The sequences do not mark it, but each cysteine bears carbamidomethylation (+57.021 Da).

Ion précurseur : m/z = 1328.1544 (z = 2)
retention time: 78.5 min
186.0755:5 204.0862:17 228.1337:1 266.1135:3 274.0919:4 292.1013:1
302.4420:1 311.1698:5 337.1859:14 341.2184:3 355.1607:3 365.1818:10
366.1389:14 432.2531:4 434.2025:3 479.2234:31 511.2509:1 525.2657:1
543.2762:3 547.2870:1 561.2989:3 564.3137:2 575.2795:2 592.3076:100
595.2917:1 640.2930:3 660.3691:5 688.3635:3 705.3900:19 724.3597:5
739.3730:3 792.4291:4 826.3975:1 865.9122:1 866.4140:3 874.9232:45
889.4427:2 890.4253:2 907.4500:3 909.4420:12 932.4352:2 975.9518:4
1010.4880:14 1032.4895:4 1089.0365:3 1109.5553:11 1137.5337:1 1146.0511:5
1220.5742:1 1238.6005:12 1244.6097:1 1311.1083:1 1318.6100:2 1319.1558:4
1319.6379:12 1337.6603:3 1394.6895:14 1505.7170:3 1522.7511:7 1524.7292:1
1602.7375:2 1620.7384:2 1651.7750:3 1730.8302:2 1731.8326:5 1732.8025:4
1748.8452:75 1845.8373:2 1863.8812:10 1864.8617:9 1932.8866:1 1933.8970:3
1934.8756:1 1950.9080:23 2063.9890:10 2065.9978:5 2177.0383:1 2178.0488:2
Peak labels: 432.2531 = y3, 561.2989 = y4, 724.3597 = y5, 909.4420 = y7, 1010.4880 = y8, 1109.5553 = y9, 1238.6005 = y10, 1337.6603 = y11, 1394.6895 = y12, 1522.7511 = y13, 1651.7750 = y14, 826.3975 = y14 2+, 1748.8452 = y15, 874.9232 = y15 2+, 1863.8812 = y16, 932.4352 = y16 2+, 1950.9080 = y17, 975.9518 = y17 2+, 2063.9890 = y18, 1032.4895 = y18 2+, 2177.0383 = y19, 1089.0365 = y19 2+, 1146.0511 = y20 2+, 266.1135 = b3, 365.1818 = b4, 479.2234 = b5, 592.3076 = b6, 705.3900 = b7, 792.4291 = b8, 907.4500 = b9, 1318.6100 = b13, 1220.5742 = y10-H2O, 1505.7170 = y13-NH3, 1730.8302 = y15-H2O, 1731.8326 = y15-NH3, 865.9122 = y15-H2O 2+, 866.4140 = y15-NH3 2+, 1845.8373 = y16-H2O, 1932.8866 = y17-H2O, 1933.8970 = y17-NH3, 1137.5337 = y20-NH3 2+, 575.2795 = b6-NH3, 688.3635 = b7-NH3, 889.4427 = b9-H2O, 890.4253 = b9-NH3, 337.1859 = a4, 564.3137 = a6, 1319.1558 = precursor-H2O 2+, 1319.6379 = precursor-NH3 2+, 228.1337 = NL internal, 311.1698 = PVN internal, 341.2184 = NLL internal, 355.1607 = PEQ internal, 511.2509 = PEQGV internal, 640.2930 = PEQGVE internal, 2178.0488 = y19 iso1
Best hit: (pyro)-QGPVNLLSDPEQGVEVTGQYEREK
Conf.: confident
Modified residues: cyclisation to pyroglutamate on the N-terminus
Monoisotopic mass: 2654.2824 Da
Error: +4.5 ppm
Cleavages seen: 18 of 23
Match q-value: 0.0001
Measured neutral mass: 2654.294 Da

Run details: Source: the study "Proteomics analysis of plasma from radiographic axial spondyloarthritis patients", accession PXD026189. Sample source (organism): Homo sapiens. Experimental condition: material: depleted plasma; treatment: adalimumab; clinical group: axial spondyloarthritis, responder. Proteolytic enzyme: trypsin. MS instrument: Q Exactive HF.